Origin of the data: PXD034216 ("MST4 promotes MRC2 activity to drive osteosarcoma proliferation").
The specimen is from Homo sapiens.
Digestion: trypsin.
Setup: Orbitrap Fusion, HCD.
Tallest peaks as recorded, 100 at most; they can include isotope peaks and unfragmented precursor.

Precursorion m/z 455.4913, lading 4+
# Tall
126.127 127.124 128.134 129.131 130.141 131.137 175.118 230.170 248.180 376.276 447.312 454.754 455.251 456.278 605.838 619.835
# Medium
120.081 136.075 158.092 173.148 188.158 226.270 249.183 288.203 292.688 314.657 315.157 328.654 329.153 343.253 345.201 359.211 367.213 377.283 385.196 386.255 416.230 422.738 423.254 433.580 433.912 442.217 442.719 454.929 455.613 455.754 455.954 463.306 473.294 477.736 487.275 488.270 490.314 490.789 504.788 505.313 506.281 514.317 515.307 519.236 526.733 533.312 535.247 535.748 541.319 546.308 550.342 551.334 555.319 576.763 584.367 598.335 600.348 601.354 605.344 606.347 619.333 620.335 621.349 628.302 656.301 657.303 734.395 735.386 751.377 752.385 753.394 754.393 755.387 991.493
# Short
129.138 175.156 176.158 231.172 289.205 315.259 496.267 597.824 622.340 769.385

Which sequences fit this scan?
1. [+229.1629]-EC[+57.0215]HLNADTVSSK[+229.1629] (0.99)

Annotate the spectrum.
126.127 -> reporter, 127.124 -> reporter, 128.134 -> reporter, 129.131 -> reporter, 129.138 -> reporter, 130.141 -> reporter, 131.137 -> reporter, 230.170 -> whole tag, 231.172 -> whole tag iso1, 328.654 -> b3++, 329.153 -> b3++ iso1, 359.211 -> b1, 367.213 -> y5-NH3++, 376.276 -> y1, 377.283 -> y1 iso1, 385.196 -> b4++, 442.217 -> b5++, 442.719 -> b5++ iso1, 463.306 -> y2, 477.736 -> b6++, 519.236 -> b2, 526.733 -> b7-NH3++, 533.312 -> y3-NH3, 535.247 -> b7++, 535.748 -> b7++ iso1, 550.342 -> y3, 576.763 -> b8-H2O++, 628.302 -> a3, 656.301 -> b3, 657.303 -> b3 iso1, 751.377 -> b4-H2O, 769.385 -> b4